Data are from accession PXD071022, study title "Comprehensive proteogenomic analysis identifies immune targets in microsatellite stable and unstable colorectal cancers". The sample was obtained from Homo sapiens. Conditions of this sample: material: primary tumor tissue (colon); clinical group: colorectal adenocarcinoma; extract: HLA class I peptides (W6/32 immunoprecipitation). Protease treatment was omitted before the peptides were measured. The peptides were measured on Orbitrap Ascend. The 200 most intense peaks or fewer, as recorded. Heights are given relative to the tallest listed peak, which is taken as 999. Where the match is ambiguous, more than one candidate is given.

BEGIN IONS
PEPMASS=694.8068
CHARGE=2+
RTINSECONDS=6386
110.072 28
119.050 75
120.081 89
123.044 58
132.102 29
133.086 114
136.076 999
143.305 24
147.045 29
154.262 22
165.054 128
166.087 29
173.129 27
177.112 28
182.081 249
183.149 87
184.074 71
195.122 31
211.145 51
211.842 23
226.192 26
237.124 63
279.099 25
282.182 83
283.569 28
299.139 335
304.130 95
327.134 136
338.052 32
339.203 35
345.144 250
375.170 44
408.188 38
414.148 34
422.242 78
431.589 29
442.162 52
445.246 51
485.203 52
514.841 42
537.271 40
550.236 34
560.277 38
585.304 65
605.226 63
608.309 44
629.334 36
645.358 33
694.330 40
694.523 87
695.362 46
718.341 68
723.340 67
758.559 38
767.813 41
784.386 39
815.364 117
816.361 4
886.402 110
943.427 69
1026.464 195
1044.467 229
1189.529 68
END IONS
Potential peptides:
- YYYDPLAGTYY - 99%
Elemental formula: C69H85N11O20
Calculated monoisotopic mass: 1387.5972 Da
Error: +1.3 ppm
Explained intensity: 61%
Bonds covered: 7 of 10
Source protein: RNA-binding protein 6 (RBM6, P78332)
Location: 798-808
Protein's organism: Homo sapiens
Precursor neutral mass: 1387.599 Da
Annotation: 136.076 -> immonium Y | 299.139 -> a2 | 345.144 -> y2 | 182.081 -> y1 | 1044.467 -> b9 | 1026.464 -> b9-H2O | 327.134 -> b2 | 815.364 -> b6 | 886.402 -> b7 | 183.149 -> PL-CO internal | 282.182 -> PLA internal | 943.427 -> b8 | 1189.529 -> b10-H2O | 605.226 -> b4 | 485.203 -> y4-H2O | 442.162 -> YYD internal | 211.145 -> PL internal | 784.386 -> y7 | 339.203 -> PLAG internal | 279.099 -> YD internal | 816.361 -> b6 13C